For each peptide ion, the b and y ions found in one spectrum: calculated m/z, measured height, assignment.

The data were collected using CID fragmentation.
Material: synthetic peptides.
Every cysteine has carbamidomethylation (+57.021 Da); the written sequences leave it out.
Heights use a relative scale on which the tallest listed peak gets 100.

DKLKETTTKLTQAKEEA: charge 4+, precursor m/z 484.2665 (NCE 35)
564.312=100.0% "y15+++"
610.330=60.4% "y11++"
559.806=36.6% "y10++"
547.272=35.3% "y5"
725.375=22.6% "y13++"
660.854=21.6% "y12++"
615.670=18.1% "b16+++"
463.265=17.9% "b12+++"
729.912=14.3% "b13++"
420.578=12.9% "b11+++"
445.235=12.4% "y8++"
244.129=11.7% "b2"
526.618=11.3% "y14+++"
579.840=11.2% "b10++"
357.213=10.7% "b3"
523.298=9.5% "b9++"
607.011=9.4% "y16+++"
614.351=7.8% "b5"
408.727=7.8% "b7++"
675.331=7.4% "y6"
459.251=7.3% "b8++"
630.364=7.3% "b11++"
307.679=7.0% "b5++"
386.896=6.9% "b10+++"
509.282=6.6% "y9++"
694.393=6.2% "b12++"
349.201=6.2% "b9+++"
358.203=6.0% "b6++"
529.642=5.8% "b14+++"
776.378=5.3% "y7"
388.693=4.0% "y7++"
243.158=4.0% "b4++"
338.169=2.9% "y6++"
373.540=2.7% "y10+++"
789.423=2.4% "y14++"
889.463=2.3% "y8"
715.398=2.0% "b6"
306.503=1.6% "b8+++"
917.494=1.6% "b8"
486.944=1.6% "b13+++"
348.140=1.6% "y3"
793.959=1.3% "b14++"
205.455=1.3% "b5+++"
219.098=1.2% "y2"
816.446=0.8% "b7"
274.140=0.8% "y5++"
239.138=0.7% "b6+++"
1017.557=0.4% "y9"
179.110=0.4% "b3++"
1158.673=0.3% "b10"
1045.589=0.2% "b9"
485.308=0.2% "b4"
1118.605=0.1% "y10"

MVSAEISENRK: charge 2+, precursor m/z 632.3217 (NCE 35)
517.267=100.0% "y9++"
1033.527=50.3% "y9"
746.416=49.0% "y6"
518.228=35.0% "b5"
875.458=31.6% "y7"
417.257=30.5% "y3"
566.801=20.1% "y10++"
546.299=18.7% "y4"
473.751=14.8% "y8++"
946.495=11.7% "y8"
231.116=8.3% "b2"
318.148=7.4% "b3"
438.233=7.1% "y7++"
373.711=5.4% "y6++"
1117.531=5.0% "b10"
559.269=2.8% "b10++"
303.214=2.5% "y2"
389.185=2.5% "b4"
1132.596=2.2% "y10"
847.387=2.0% "b8"
718.344=1.2% "b7"
961.430=0.7% "b9"
317.169=0.1% "y5++"

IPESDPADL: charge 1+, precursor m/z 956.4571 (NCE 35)
542.246=100.0% "b5"
825.362=85.1% "b8"
843.373=46.3% "y8"
415.219=30.5% "y4"
710.336=20.3% "b7"
530.246=6.0% "y5"
617.278=4.6% "y6"
427.219=3.4% "b4"
340.187=3.1% "b3"
746.320=2.5% "y7"
318.166=1.2% "y3"
639.298=0.9% "b6"

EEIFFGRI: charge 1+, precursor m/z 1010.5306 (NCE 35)
752.445=100.0% "y6"
879.436=58.3% "b7"
881.488=45.8% "y7"
639.361=27.3% "y5"
372.177=4.3% "b3"
519.245=4.3% "b4"
492.293=3.4% "y4"
666.313=1.9% "b5"
345.224=1.7% "y3"
723.335=0.8% "b6"
288.203=0.5% "y2"

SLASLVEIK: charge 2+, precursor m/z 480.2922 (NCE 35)
759.461=100.0% "y7"
201.123=31.6% "b2"
688.424=25.5% "y6"
488.308=14.7% "y4"
472.277=10.1% "b5"
272.160=9.6% "b3"
601.392=8.0% "y5"
389.239=7.7% "y3"
571.345=4.8% "b6"
260.197=4.4% "y2"
359.193=3.5% "b4"
813.472=3.3% "b8"
700.388=2.8% "b7"
436.776=2.7% "y8++"
380.234=2.7% "y7++"
147.113=1.3% "y1"
872.545=0.2% "y8"
301.200=0.1% "y5++"

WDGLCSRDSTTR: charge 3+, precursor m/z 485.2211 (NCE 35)
576.775=100.0% "y10++"
634.288=87.1% "y11++"
491.722=34.8% "y8++"
548.264=20.6% "y9++"
464.246=17.1% "y4"
302.114=16.4% "b2"
411.707=15.2% "y7++"
579.273=9.3% "y5"
377.214=9.1% "y3"
368.191=6.1% "y6++"
472.219=4.4% "b4"
359.135=3.3% "b3"
276.167=2.5% "y2"
539.225=1.9% "b9++"
632.250=1.4% "b5"
175.119=1.2% "y1"
232.627=1.1% "y4++"
438.195=1.0% "b7++"
589.748=0.9% "b10++"
735.374=0.7% "y6"
719.282=0.7% "b6"
495.709=0.7% "b8++"
822.406=0.6% "y7"
189.111=0.4% "y3++"
290.140=0.2% "y5++"

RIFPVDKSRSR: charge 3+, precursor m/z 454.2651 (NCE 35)
317.193=100.0% "y5++"
728.409=36.7% "b6"
602.844=22.6% "y10++"
417.261=13.8% "b3"
364.708=8.9% "b6++"
175.119=8.7% "y1"
593.838=8.3% "b10++"
472.767=6.3% "y8++"
418.252=5.5% "y3"
374.707=4.8% "y6++"
253.146=4.1% "y4++"
505.284=4.0% "y4"
613.382=3.7% "b5"
424.241=3.6% "y7++"
550.322=3.6% "b9++"
262.151=3.3% "y2"
257.660=2.3% "b4++"
633.379=2.1% "y5"
514.314=1.9% "b4"
270.192=1.8% "b2"
209.134=1.7% "b3++"
748.406=1.1% "y6"
307.195=0.8% "b5++"
472.272=0.5% "b8++"
856.504=0.4% "b7"
944.527=0.2% "y8"
943.536=0.2% "b8"
847.474=0.2% "y7"
1099.637=0.1% "b9"
1204.680=0.1% "y10"

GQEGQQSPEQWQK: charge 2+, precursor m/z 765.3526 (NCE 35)
815.405=100.0% "y6"
902.437=81.2% "y7"
1030.495=29.4% "y8"
461.251=28.1% "y3"
672.813=27.2% "y11++"
715.301=22.5% "b7"
1215.575=21.4% "y10"
1069.454=19.9% "b10"
628.269=17.9% "b6"
1383.592=14.9% "b12"
589.309=12.2% "y4"
1255.534=11.5% "b11"
1344.618=8.0% "y11"
941.396=7.9% "b9"
315.130=7.5% "b3"
500.210=6.4% "b5"
275.171=5.3% "y2"
1158.554=5.0% "y9"
718.352=4.3% "y5"
608.291=3.5% "y10++"
736.842=2.8% "y12++"
408.206=1.4% "y6++"
372.151=1.4% "b4"
812.353=0.9% "b8"
579.781=0.4% "y9++"

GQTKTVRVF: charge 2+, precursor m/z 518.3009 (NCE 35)
621.372=100.0% "y5"
850.515=37.2% "y7"
425.761=36.5% "y7++"
421.256=34.5% "y3"
749.467=34.5% "y6"
386.227=28.9% "b7++"
435.761=18.6% "b8++"
186.087=13.1% "b2"
287.135=10.3% "b3"
375.237=7.3% "y6++"
265.155=3.3% "y2"
771.447=3.3% "b7"
615.346=2.3% "b6"
166.086=2.1% "y1"
520.324=1.9% "y4"
208.119=1.6% "b4++"
489.790=1.5% "y8++"
415.230=1.3% "b4"
870.516=1.1% "b8"
311.190=0.2% "y5++"
308.177=0.1% "b6++"

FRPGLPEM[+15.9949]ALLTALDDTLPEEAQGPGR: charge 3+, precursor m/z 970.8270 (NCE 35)
940.448=100.0% "y9"
763.924=10.4% "b14++"
1053.532=9.7% "y10"
821.437=8.7% "b15++"
878.951=8.5% "b16++"
386.215=5.4% "y4"
707.382=5.0% "b13++"
1384.634=4.5% "y13"
1154.580=4.4% "y11"
585.310=4.4% "y6"
1269.607=4.3% "y12"
470.728=3.9% "y9++"
843.396=3.9% "y8"
714.353=3.9% "y7"
944.466=3.7% "b8"
1241.671=2.8% "b11"
1255.626=2.8% "y24++"
514.273=2.8% "y5"
1015.503=2.6% "b9"
1128.587=2.5% "b10"
671.863=2.2% "b12++"
1368.681=1.9% "b26++"
1497.718=1.8% "y14"
621.339=1.7% "b11++"
1227.115=1.7% "y23++"
571.335=1.6% "b5"
1034.543=1.6% "b19++"
1971.026=1.6% "b18"
527.270=1.6% "y10++"
797.430=1.4% "b7"
1413.756=1.4% "b13"
1340.170=1.3% "b25++"
329.193=1.2% "y3"
668.388=1.1% "b6"
1170.573=1.1% "y22++"
749.363=1.1% "y14++"
564.797=1.0% "b10++"
1342.719=0.9% "b12"
1526.840=0.9% "b14"
1568.755=0.8% "y15"
835.405=0.8% "y16++"
1304.152=0.8% "y25++"
1669.803=0.7% "y16"
304.177=0.7% "b2"
784.881=0.6% "y15++"
635.307=0.5% "y12++"
1857.942=0.5% "b17"
891.947=0.5% "y17++"
508.255=0.4% "b9++"
401.230=0.4% "b3"
1057.525=0.4% "y20++"
984.008=0.4% "y19++"
1641.867=0.3% "b15"
458.251=0.3% "b4"
1756.894=0.2% "b16"
422.201=0.1% "y8++"
399.219=0.1% "b7++"
692.821=0.1% "y13++"
1782.887=0.1% "y17"
286.171=0.1% "b5++"
1382.203=0.1% "y26++"
293.159=0.1% "y6++"

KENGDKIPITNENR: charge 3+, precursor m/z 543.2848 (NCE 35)
422.220=100.0% "y7++"
750.376=82.3% "y13++"
429.209=63.2% "b4"
843.432=61.5% "y7"
532.247=59.0% "y4"
633.295=50.1% "y5"
498.280=38.2% "b9++"
785.415=36.8% "b7"
478.762=28.9% "y8++"
685.855=28.7% "y12++"
670.346=27.4% "b12++"
393.211=23.4% "b7++"
672.331=18.6% "b6"
289.162=17.4% "y2"
600.323=15.0% "y10++"
175.119=13.0% "y1"
746.379=11.3% "y6"
418.204=10.2% "y3"
441.738=8.3% "b8++"
727.368=6.6% "b13++"
956.516=5.6% "y8"
628.833=5.5% "y11++"
548.803=4.0% "b10++"
372.188=3.9% "b3"
258.145=3.8% "b2"
882.468=3.0% "b8"
317.151=2.0% "y5++"
995.552=1.0% "b9"
215.108=0.9% "b4++"
1210.643=0.2% "b11"

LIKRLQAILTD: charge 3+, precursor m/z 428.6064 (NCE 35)
575.887=100.0% "b10++"
525.363=30.0% "b9++"
134.045=9.9% "y1"
235.092=8.4% "y2"
468.821=5.7% "b8++"
227.175=1.3% "b2"
511.371=0.9% "b4"
348.177=0.8% "y3"
412.279=0.7% "b7++"
823.551=0.2% "b7"
355.270=0.2% "b3"
461.261=0.2% "y4"
529.322=0.1% "y9++"
752.514=0.1% "b6"
256.189=0.1% "b4++"
624.456=0.1% "b5"
376.761=0.1% "b6++"
936.635=0.1% "b8"
465.274=0.1% "y8++"
585.864=0.1% "y10++"
532.298=0.1% "y5"

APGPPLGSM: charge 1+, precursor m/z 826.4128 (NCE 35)
658.323=100.0% "y7"
601.301=62.5% "y6"
755.376=25.4% "y8"
533.308=19.6% "b6"
504.249=18.9% "y5"
590.330=15.8% "b7"
677.362=11.6% "b8"
323.171=1.2% "b4"
420.224=0.7% "b5"
407.196=0.5% "y4"
294.112=0.5% "y3"
237.090=0.2% "y2"